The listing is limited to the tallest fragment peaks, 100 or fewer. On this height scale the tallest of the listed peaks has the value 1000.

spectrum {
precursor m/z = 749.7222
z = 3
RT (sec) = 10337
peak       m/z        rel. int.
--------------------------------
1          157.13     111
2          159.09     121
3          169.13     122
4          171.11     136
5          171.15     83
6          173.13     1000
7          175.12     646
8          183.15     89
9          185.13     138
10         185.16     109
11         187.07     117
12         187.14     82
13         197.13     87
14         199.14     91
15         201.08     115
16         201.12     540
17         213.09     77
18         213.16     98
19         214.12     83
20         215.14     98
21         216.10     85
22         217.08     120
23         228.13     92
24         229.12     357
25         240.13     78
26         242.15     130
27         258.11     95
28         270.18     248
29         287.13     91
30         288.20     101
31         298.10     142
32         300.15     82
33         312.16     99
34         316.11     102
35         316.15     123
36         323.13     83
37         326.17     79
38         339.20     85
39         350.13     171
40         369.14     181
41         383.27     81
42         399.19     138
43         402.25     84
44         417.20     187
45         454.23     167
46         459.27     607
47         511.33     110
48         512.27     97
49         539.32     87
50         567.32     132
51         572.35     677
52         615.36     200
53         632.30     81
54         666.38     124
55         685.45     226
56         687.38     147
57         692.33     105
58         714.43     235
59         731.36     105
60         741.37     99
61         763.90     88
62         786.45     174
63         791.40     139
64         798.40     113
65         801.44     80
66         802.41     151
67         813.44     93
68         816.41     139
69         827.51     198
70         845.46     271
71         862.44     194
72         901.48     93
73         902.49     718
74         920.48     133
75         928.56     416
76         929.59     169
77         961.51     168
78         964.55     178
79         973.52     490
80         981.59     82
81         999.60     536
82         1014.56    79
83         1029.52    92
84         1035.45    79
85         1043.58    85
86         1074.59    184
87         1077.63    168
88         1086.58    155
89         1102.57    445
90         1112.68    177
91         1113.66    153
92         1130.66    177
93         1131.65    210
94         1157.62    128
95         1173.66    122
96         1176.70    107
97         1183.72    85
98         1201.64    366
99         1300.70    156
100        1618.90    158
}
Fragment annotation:
- y1 +R, 175.12
- y2 +L, 288.20
- y3 +N, 402.25
- y4 +G, 459.27
- y5 +L, 572.35
- y7 +C(cam)I, 845.46
- y8 +G, 902.49
- y9 +A, 973.52
- y10 +E, 1102.57
- y11 +V, 1201.64
- y12 +V, 1300.70
- b2 +SI, 201.12
- b3 +D, 316.15
- b4 +T, 417.20
- b8, 816.41
- b4-H2O, 399.19
- b5-H2O, 512.27
- b8-H2O, 798.40
- a2, 173.13
- EAG internal, 258.11
- ANT internal, 287.13
- VEA internal, 300.15
Possible peptides:
1. SIDTIANTMVVEAGC(cam)ILGNLR: 99%
Mods: carbamidomethylation on C15
Molecular formula: C94H163N27O32S2
Calculated mass: 2246.1399 Da
Mass error: +2.2 ppm
Share of listed intensity explained: 40%
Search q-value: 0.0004
Protein match: Glycolate oxidase subunit GlcD (glcD, Q1LMF7)
Protein positions: 101-121
Measured neutral mass: 2246.145 Da
Stretches of unproven order: S1-I2, I5-T8, C15-I16

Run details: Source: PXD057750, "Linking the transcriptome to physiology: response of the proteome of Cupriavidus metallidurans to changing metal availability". The origin of the sample is Cupriavidus metallidurans CH34. Conditions of this sample: medium: Tris-buffered mineral salt medium with sodium gluconate. The peptides come from proteins digested with trypsin. The instrument in this experiment was Orbitrap Exploris 480; ions were fragmented by HCD.